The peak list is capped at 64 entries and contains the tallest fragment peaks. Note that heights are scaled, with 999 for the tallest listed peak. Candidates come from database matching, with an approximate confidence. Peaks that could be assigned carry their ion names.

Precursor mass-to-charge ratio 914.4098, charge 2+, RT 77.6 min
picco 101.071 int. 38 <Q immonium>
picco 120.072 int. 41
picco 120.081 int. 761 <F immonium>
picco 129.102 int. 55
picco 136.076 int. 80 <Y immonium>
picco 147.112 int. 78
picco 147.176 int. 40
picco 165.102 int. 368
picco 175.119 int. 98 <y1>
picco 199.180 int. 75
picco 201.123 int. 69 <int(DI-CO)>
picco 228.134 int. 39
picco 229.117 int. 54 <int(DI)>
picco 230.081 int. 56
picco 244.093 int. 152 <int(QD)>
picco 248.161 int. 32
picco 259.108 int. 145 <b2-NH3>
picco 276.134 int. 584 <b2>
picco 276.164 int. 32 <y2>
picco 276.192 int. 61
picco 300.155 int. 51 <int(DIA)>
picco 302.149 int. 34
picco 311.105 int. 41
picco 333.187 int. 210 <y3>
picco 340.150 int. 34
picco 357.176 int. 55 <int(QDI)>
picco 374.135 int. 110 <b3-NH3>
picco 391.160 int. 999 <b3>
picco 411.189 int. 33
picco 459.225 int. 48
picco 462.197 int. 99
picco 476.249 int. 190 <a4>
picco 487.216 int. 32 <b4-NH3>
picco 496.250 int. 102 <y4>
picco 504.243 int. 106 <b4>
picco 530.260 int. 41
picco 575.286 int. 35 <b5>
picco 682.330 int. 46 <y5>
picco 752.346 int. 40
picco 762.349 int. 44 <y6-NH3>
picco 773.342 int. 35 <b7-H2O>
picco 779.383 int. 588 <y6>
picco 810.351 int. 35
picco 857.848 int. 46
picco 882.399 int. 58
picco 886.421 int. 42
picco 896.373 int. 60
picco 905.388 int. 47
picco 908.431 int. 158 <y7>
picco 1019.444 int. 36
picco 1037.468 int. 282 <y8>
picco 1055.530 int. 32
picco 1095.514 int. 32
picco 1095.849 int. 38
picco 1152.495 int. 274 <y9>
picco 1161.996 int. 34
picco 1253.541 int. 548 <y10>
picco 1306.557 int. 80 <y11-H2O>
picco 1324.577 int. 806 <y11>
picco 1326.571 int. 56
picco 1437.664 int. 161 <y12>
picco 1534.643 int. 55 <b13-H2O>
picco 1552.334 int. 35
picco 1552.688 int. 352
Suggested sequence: FQDIATDEEPWYGTR
Confidence: secure
Could also be: n/a
Molecular formula: C82H114N20O28 | Monoisotopic mass: 1826.8111 Da | Precursor mass error: -3.3 ppm | Protein match: Peptidase M16 N-terminal domain-containing protein (AXG93_786s1010, A0A176WJH7) | Measured neutral mass: 1826.805 Da | Order not fixed by the main ion series: F1-Q2

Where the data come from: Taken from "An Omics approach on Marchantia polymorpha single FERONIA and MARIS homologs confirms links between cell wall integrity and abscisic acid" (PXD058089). The sample is from Marchantia polymorpha. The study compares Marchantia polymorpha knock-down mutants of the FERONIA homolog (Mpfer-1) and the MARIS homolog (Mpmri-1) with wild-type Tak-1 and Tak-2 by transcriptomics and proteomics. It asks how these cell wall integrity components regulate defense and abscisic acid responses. Sample details: run type: fraction series; material: thallus with rhizoids; pooled conditions: Tak-1, Tak-2, Mpfer-1, Mpmri-1; extract: strong cation exchange fractionation; fraction: SCX fraction 5. Cleavage enzyme: trypsin. Instrument and fragmentation method: Q Exactive Plus, HCD.